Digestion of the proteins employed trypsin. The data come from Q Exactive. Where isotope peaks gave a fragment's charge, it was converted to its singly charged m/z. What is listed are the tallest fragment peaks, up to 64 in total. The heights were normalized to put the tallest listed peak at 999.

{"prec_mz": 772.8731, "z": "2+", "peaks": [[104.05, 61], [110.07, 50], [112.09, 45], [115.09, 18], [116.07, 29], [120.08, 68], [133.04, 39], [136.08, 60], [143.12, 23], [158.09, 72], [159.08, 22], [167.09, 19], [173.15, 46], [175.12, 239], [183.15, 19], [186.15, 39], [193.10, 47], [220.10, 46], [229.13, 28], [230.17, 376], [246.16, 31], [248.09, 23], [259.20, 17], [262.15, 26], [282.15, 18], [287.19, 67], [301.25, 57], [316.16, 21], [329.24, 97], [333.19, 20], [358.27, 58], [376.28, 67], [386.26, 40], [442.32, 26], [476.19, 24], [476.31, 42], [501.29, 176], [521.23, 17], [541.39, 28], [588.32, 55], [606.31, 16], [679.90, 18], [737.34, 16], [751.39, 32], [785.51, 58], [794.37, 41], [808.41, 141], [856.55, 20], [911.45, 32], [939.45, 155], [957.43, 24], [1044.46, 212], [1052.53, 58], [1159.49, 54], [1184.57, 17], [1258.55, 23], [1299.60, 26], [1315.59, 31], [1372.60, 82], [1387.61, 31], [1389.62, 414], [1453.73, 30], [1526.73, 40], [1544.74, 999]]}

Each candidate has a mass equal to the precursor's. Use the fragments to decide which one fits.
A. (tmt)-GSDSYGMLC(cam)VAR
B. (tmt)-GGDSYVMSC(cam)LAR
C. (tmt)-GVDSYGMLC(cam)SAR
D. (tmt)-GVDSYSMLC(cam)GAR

(tmt)-GVDSYGMLC(cam)SAR, labeled C. Matching b and y ions: 5 for A, 9 for B, 19 for C and 13 for D.

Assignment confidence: 99%
Identified fragments: imm(M) at 104.05, imm(R-NH3) at 112.09, imm(C(cam)) at 133.04, imm(Y) at 136.08, y_1-NH3+ at 158.09, y_1+ at 175.12, y_2-NH3+ at 229.13, tag ion at 230.17, y_2+ at 246.16, a_1+ at 259.20, b_1+ at 287.19, y_3-NH3+ at 316.16, y_3+ at 333.19, a_2+ at 358.27, b_2+ at 386.26, y_4-NH3+ at 476.19, b_3+ at 501.29, b_4+ at 588.32, y_5+ at 606.31, y_6+ at 737.34, b_5+ at 751.39, y_7+ at 794.37, b_6+ at 808.41, a_7+ at 911.45, b_7+ at 939.45, y_8+ at 957.43, y_9+ at 1044.46, b_8+ at 1052.53, y_10+ at 1159.49, y_11+ at 1258.55, b_10+ at 1299.60, prec+ at 1544.74